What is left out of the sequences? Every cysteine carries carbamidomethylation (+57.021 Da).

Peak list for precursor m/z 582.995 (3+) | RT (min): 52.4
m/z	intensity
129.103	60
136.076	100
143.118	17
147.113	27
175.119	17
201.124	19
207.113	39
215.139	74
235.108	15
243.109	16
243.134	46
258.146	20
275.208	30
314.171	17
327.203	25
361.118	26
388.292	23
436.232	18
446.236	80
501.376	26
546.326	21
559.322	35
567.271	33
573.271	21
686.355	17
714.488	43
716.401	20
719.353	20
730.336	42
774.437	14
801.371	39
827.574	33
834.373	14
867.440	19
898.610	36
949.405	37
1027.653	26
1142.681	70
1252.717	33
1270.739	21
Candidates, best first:
* LEAYQDEALNVIIKK	secure
Modified residues: none
Intensity explained: 58%
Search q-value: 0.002
Measured neutral mass: 1745.963 Da
Residues the ladder does not order: L1-E2, N10-V11
Matched peaks:
imm Y 136.076
a2 215.139
y10 1142.681
y1-H2O 129.103
b2 243.134
y6 714.488
internal AY-CO 207.113
y8 898.610
y7 827.574
y11-H2O 1252.717
y2 275.208
y1 147.113
y9 1027.653
y4 501.376
internal LNV 327.203
y3 388.292
y11 1270.739
b3 314.171
internal AY 235.108

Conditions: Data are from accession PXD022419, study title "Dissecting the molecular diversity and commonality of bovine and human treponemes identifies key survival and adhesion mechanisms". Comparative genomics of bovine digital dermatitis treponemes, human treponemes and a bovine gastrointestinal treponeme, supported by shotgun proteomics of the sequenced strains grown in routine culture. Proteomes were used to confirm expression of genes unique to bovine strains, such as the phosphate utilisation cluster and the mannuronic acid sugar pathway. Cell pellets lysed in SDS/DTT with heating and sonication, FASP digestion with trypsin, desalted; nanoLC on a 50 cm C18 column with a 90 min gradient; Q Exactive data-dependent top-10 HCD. Protease for the digest: trypsin. Data were collected on Q Exactive.